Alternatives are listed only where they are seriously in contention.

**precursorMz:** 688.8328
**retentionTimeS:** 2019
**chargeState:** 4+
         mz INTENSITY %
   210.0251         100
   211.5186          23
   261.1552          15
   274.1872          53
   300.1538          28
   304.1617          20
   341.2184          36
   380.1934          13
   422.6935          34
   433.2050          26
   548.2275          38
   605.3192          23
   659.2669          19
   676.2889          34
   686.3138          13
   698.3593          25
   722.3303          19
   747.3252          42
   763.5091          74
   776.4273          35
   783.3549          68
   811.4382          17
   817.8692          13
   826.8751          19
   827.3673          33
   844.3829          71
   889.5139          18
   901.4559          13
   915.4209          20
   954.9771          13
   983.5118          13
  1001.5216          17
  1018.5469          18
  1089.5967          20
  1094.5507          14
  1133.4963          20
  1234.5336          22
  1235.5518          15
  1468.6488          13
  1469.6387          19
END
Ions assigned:
- 304.1617: y2
- 433.2050: y3
- 548.2275: y4
- 676.2889: y5
- 747.3252: y6
- 844.3829: y7
- 422.6935: y7++
- 915.4209: y8
- 1133.4963: y10
- 1234.5336: y11
- 686.3138: y12++
- 1468.6488: y13
- 783.3549: y14++
- 826.8751: y15++
- 300.1538: b3
- 1001.5216: b9
- 954.9771: b18++
- 659.2669: y5-NH3
- 827.3673: y7-NH3
- 817.8692: y15-H2O++
- 983.5118: b9-H2O
- 1094.5507: b21-NH3++
ID: IGEIKEETTVSPPHTSMAPAQDEER
Reliability: 99%
Other contenders: none
Calculated mass: 2751.3021 Da; Precursor mass error: -0.0 ppm; Matched intensity: 52%; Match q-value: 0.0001; From protein: Kininogen-1 (KNG1, P01042); Residues: 393-417; Order not shown by the fragments: I1-E3, I4-T9, S16-M17, E24-R25

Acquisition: The sample analysed here came from Homo sapiens. Cleavage enzyme: trypsin. Instrument and fragmentation method: Q Exactive HF, HCD.